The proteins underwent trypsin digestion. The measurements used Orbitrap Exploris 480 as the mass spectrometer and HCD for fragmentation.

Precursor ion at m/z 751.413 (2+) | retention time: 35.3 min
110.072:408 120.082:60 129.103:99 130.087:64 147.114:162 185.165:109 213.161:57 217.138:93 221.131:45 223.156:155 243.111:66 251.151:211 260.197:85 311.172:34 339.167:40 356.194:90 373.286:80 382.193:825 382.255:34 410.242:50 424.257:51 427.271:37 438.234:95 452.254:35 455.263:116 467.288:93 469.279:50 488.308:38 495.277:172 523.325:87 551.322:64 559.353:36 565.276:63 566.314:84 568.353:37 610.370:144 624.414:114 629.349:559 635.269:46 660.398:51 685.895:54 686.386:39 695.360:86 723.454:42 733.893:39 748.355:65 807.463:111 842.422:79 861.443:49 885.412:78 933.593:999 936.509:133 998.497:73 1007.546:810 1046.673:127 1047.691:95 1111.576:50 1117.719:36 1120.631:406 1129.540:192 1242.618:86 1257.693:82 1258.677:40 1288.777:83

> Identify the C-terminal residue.
Lysine, symbol K.

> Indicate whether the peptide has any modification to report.
No modification to report.

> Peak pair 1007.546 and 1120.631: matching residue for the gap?
Measured gap 113.085 versus residue mass 113.084: a match to leucine or isoleucine (L/I).

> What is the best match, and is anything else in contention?
MLHIAEFTADLIK (prob. 99%)

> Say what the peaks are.
imm H	110.072
imm F	120.082
y1-H2O	129.103
y1-NH3	130.087
y1	147.114
a2	217.138
LH-CO internal	223.156
LH internal	251.151
y2	260.197
y3	373.286
b3	382.193
y4	488.308
b4	495.277
y5	559.353
b10(2+)	565.276
b5	566.314
y11(2+)	629.349
y6	660.398
y12(2+)	685.895
b6	695.360
y7	807.463
b7	842.422
y8	936.509
y9	1007.546
y10	1120.631
b10	1129.540
b11	1242.618
y11	1257.693
Probable co-eluting peptide: VLGNALPLLPRPAAV [z=2] - b2 213.161, b5 455.263, y6 610.370, y7 723.454, y9 933.593, y10 1046.673, y11 1117.719, y13 1288.777